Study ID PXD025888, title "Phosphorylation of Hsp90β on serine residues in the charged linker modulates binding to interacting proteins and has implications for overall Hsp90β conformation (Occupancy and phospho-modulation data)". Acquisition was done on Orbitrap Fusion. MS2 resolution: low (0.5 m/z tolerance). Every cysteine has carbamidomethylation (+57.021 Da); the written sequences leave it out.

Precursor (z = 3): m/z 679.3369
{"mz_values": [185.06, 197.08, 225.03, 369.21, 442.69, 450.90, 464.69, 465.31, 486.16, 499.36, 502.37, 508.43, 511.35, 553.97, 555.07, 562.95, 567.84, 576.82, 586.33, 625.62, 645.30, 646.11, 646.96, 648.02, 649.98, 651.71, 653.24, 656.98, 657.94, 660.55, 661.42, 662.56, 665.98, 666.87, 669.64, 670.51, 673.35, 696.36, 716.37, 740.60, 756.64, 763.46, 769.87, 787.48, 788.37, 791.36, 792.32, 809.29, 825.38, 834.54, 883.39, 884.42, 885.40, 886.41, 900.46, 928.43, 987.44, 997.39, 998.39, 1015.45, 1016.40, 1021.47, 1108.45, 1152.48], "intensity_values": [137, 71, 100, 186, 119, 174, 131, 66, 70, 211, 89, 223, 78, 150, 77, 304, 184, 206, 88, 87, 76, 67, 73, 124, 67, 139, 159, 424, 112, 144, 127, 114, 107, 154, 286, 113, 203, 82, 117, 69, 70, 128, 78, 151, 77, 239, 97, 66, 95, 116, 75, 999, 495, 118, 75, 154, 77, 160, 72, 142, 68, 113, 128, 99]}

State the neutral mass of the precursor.
Applying (m/z − 1.00728) × 3 yields 2034.989 Da.

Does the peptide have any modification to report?
Yes, the peptide bears a heavy SILAC label on R1 and a heavy SILAC label on R18.

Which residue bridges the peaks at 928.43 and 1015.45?
A gap of 87.02 fits serine (S), residue mass 87.03.

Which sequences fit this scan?
R[+10.0083]AESHSLHSHPAAFEPSR[+10.0083]
Estimated confidence: 99%

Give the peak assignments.
185.06 -> y1, 369.21 -> y3, 645.30 -> y5, 716.37 -> y6, 787.48 -> y7, 884.42 -> y8, 442.69 -> y8^2, 1021.47 -> y9, 511.35 -> y9^2, 1108.45 -> y10, 791.36 -> b7, 928.43 -> b8, 1015.45 -> b9, 508.43 -> b9^2, 1152.48 -> b10, 576.82 -> b10^2, 625.62 -> b11^2, 696.36 -> b13^2, 769.87 -> b14^2, 834.54 -> b15^2, 883.39 -> b16^2, 502.37 -> y9-18^2, 499.36 -> b9-18^2, 567.84 -> b10-18^2, 825.38 -> b15-18^2, 464.69 -> b8^2 or b13^3, 673.35 -> precursor-18^3, 788.37 -> y7 13C, 792.32 -> b7 13C, 885.40 -> y8 13C, 1016.40 -> b9 13C

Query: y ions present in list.
y1, y3, y5, y6, y7, y8, y9 and y10.

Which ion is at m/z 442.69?
Ion: y8^2. m/z: 442.69. Corresponds to the last 8 residues (PAAFEPSR), charge 2+.

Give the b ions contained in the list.
b7, b8, b9, b10, b11, b13, b14, b15 and b16.

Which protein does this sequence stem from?
Genetic suppressor element 1 (GSE1, Q14687), residues 599 to 616.